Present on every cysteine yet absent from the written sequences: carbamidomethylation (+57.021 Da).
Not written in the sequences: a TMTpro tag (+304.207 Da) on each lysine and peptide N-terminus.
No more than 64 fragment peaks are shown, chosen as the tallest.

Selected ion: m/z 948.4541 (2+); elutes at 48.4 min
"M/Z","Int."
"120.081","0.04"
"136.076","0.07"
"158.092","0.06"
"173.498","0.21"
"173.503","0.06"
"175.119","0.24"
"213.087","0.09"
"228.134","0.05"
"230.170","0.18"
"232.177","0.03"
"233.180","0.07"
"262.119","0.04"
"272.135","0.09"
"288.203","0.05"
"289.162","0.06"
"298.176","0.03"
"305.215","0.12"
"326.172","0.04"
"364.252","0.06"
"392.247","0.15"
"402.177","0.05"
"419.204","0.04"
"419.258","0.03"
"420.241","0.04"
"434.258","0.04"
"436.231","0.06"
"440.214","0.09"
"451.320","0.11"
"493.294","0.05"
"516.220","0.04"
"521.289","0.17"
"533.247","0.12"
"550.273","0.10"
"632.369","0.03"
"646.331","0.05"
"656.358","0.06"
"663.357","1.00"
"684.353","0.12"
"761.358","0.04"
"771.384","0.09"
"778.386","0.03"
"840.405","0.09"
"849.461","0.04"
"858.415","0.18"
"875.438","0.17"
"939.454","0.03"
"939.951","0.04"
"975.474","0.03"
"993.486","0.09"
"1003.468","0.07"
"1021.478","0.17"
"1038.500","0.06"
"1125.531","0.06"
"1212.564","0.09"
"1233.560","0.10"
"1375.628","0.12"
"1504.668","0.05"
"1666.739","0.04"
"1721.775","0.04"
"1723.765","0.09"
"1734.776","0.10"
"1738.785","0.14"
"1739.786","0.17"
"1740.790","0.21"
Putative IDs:
1. SEYSSYPDINFNR [99%]
Molecular formula: C78[13C]7H123N19[15N]2O28 | Share of listed intensity explained: 71% | Cleavages seen: 12 of 12 | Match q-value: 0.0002 | From protein: Poly(ADP-ribose) glycohydrolase (Parg, Q9QYM2) | Location: 647-659 | Measured neutral mass: 1894.894 Da | Residues the ladder does not order: none
Assignments: 175.119 -> y1 | 289.162 -> y2 | 436.231 -> y3 | 550.273 -> y4 | 663.357 -> y5 | 778.386 -> y6 | 875.438 -> y7 | 1038.500 -> y8 | 1125.531 -> y9 | 1212.564 -> y10 | 1375.628 -> y11 | 1504.668 -> y12 | 392.247 -> b1 | 521.289 -> b2 | 684.353 -> b3 | 771.384 -> b4 | 858.415 -> b5 | 1021.478 -> b6 | 1233.560 -> b8 | 158.092 -> y1-NH3 | 272.135 -> y2-NH3 | 419.204 -> y3-NH3 | 533.247 -> y4-NH3 | 646.331 -> y5-NH3 | 761.358 -> y6-NH3 | 840.405 -> b5-H2O | 1003.468 -> b6-H2O | 364.252 -> a1 | 493.294 -> a2 | 656.358 -> a3 | 993.486 -> a6 | 939.454 -> prec-H2O^2+ | 939.951 -> prec-NH3^2+ | 213.087 -> int PD | 228.134 -> int IN | 262.119 -> int NF | 326.172 -> int PDI | 440.214 -> int PDIN | 120.081 -> imm. F | 136.076 -> imm. Y | 305.215 -> cleaved tag

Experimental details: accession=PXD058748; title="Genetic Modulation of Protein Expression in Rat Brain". Sample source (organism): Rattus norvegicus. Sample details: material: whole brain. Proteins were subjected to digestion with trypsin. Recorded with HCD fragmentation (instrument: Orbitrap Fusion).